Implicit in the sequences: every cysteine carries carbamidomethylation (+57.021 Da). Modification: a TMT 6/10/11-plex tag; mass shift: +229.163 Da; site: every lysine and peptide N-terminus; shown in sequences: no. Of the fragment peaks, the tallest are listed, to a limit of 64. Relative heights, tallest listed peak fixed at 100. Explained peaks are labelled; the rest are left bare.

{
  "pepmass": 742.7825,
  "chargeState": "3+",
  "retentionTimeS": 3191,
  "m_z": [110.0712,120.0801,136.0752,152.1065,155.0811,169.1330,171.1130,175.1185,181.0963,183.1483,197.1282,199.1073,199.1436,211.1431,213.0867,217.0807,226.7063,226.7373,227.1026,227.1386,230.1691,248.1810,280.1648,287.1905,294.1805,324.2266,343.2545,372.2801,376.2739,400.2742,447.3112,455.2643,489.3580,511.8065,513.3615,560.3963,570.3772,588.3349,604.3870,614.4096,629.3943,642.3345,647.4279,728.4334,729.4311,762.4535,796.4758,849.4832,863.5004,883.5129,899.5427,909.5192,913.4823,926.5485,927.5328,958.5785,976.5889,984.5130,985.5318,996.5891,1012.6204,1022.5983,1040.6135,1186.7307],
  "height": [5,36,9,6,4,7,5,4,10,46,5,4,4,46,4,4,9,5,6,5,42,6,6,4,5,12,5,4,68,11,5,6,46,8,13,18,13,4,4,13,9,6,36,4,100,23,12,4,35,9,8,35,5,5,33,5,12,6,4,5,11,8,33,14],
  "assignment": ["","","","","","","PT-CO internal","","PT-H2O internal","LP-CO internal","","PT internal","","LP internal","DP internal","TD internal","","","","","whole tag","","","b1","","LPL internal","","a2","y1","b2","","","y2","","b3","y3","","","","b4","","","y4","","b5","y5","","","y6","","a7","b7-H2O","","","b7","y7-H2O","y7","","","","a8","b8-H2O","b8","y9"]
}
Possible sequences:
  GLLTDPTLPLLTDSALK, probability 0.99
Elemental formula: C96[13C]8H178N20[15N]2O30
Bonds covered: 14 of 16
Stretches of unproven order: P6-T7, P9-L10

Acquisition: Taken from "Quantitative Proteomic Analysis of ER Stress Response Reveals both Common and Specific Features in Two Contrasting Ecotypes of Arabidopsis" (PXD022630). The biological material was derived from Arabidopsis thaliana. Whole 9-day-old seedlings treated 12 h with 5 µg/mL tunicamycin or untreated; urea lysis, TCA precipitation, trypsin digestion, TMT labelling, high-pH reverse-phase fractionation, nanoLC-MS/MS on Q Exactive Plus. Recorded for this sample: material: whole seedlings. Protein digestion was performed with trypsin. Spectra were acquired by HCD fragmentation.